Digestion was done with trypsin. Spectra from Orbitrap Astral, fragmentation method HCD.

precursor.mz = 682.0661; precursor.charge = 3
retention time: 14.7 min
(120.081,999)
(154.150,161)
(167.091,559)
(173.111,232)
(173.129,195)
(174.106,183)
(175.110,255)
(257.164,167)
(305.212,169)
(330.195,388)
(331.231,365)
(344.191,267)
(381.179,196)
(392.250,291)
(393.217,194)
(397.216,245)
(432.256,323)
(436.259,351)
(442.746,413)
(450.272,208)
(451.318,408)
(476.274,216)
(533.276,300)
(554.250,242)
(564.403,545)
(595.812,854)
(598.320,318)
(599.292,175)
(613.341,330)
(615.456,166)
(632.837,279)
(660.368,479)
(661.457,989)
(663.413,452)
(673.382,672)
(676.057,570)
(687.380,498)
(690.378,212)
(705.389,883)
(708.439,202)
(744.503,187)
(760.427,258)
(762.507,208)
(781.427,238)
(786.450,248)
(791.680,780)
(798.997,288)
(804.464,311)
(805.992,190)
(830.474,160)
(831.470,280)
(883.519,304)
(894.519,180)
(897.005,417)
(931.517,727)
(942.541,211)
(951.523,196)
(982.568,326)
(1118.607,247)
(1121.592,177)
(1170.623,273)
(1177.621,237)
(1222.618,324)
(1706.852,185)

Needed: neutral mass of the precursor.
2043.176 Da, from (m/z − 1.00728) × 3.

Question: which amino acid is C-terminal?
Lysine (K)

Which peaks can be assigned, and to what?
451.318 (y1) | 564.403 (y2) | 661.457 (y3) | 331.231 (y3²⁺) | 762.507 (y4) | 436.259 (b1) | 705.389 (b4) | 804.464 (b5) | 951.523 (b6) | 744.503 (y4-H2O) | 687.380 (b4-H2O) | 786.450 (b5-H2O) | 676.057 (parent-H2O³⁺) | 120.081 (immonium F) | 305.212 (cleaved tag)

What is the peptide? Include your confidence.
(+304.21)-MAPTVFLSMTPLK(+304.21) (very high, 99%)

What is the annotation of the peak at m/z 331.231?
For m/z 331.231, the assignment is y3²⁺: the last 3 residues (PLK), charge 2+.

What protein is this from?
Sideroflexin-4 (SFXN4, Q6P4A7), residues 117 to 129.

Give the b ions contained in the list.
b1, b4, b5 and b6.